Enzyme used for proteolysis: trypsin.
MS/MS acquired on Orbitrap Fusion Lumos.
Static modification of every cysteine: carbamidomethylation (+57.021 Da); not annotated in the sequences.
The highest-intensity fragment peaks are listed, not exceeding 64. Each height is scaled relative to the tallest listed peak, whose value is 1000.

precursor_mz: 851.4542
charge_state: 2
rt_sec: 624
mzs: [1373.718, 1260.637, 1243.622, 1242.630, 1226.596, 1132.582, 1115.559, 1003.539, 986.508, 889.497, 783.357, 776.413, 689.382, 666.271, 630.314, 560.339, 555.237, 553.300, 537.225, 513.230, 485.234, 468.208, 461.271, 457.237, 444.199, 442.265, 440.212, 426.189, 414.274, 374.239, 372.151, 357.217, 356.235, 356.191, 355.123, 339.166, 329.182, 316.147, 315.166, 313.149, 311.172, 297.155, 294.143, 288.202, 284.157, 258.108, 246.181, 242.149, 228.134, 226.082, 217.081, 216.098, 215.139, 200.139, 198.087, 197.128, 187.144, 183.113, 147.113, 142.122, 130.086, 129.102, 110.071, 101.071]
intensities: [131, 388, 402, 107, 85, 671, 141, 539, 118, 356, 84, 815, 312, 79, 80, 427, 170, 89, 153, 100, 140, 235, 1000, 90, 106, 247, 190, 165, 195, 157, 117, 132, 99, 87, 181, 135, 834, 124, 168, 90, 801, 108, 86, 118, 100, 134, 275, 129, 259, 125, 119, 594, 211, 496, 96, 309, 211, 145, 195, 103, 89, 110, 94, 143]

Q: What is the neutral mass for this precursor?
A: A neutral mass of 1700.894 Da follows from (m/z − 1.00728) × 2.

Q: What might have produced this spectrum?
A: LTNLQENLSEVSQVK
Chance of being right: 0.99
Not ruled out: nothing close

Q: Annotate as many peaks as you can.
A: 101.071: Q immonium, 129.102: y1-H2O, 130.086: y1-NH3, 147.113: y1, 187.144: a2, 197.128: b2-H2O, 198.087: internal TN-H2O, 200.139: internal NL-CO, 215.139: b2, 216.098: internal TN, 217.081: internal SE, 228.134: internal NL, 242.149: internal LQ, 246.181: y2, 258.108: internal QE, 297.155: internal NLS-H2O, 311.172: b3-H2O, 315.166: internal NLS, 316.147: internal SEV, 329.182: b3, 356.191: internal NLQ, 372.151: internal QEN, 374.239: y3, 442.265: b4, 457.237: internal TNLQ, 461.271: y4, 485.234: internal NLQE, 553.300: b5-NH3, 560.339: y5, 689.382: y6, 776.413: y7, 889.497: y8, 986.508: y9-NH3, 1003.539: y9, 1115.559: y10-NH3, 1132.582: y10, 1242.630: y11-H2O, 1243.622: y11-NH3, 1260.637: y11, 1373.718: y12